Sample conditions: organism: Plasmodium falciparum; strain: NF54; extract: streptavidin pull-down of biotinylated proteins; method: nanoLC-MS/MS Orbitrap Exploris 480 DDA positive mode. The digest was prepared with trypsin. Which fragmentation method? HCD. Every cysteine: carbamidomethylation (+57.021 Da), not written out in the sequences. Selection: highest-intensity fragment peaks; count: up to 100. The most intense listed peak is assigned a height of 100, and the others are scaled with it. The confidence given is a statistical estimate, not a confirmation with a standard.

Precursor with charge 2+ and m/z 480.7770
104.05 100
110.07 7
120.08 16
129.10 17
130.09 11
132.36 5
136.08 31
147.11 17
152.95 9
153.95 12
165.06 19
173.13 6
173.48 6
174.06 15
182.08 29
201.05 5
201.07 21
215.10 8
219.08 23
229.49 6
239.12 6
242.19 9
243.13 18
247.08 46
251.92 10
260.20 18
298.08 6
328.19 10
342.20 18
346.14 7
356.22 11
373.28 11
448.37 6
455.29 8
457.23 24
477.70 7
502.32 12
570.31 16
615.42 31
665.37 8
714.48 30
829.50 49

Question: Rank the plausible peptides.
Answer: {"MDVLELLK": 0.99}

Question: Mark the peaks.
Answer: 104.05 [imm M], 829.50 [y7], 247.08 [b2], 615.42 [y5], 714.48 [y6], 457.23 [DVLE internal], 219.08 [a2], 260.20 [y2], 342.20 [VLE internal], 243.13 [LE internal], 129.10 [y1-H2O], 147.11 [y1], 502.32 [y4], 356.22 [LEL internal], 130.09 [y1-NH3], 373.28 [y3], 328.19 [DVL internal], 242.19 [y2-H2O], 455.29 [VLEL internal], 215.10 [DV internal], 346.14 [b3]

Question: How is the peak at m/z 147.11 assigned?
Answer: m/z 147.11 is due to y1, that is, the last residue (K), charge 1+.

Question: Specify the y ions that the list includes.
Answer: y1, y2, y3, y4, y5, y6 and y7.